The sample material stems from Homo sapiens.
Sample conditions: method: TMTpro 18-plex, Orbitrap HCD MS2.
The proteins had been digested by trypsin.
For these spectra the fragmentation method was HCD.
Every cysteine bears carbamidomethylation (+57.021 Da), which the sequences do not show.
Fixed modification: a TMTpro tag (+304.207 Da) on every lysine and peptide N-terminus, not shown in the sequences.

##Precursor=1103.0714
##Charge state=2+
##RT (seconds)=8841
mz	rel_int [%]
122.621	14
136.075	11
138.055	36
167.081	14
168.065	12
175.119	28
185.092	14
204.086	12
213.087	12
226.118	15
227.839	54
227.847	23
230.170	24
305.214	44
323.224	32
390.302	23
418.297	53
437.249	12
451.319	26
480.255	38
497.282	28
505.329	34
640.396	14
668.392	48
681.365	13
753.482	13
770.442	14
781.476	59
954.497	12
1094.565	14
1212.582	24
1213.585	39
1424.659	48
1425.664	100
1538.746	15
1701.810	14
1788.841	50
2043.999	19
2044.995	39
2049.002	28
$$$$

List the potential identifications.
ISYIPDEEVSSPSPPQR, 99%

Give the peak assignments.
136.08 (imm Y) | 175.12 (y1+) | 305.21 (whole tag) | 390.30 (a1+) | 418.30 (b1+) | 480.26 (y4-NH3+) | 497.28 (y4+) | 505.33 (b2+) | 640.40 (a3+) | 668.39 (b3+) | 681.37 (y6+) | 753.48 (a4+) | 781.48 (b4+) | 954.50 (y9+) | 1212.58 (y11+) | 1424.66 (y13+)

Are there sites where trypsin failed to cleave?
Zero.

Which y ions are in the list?
y1, y4, y6, y9, y11 and y13.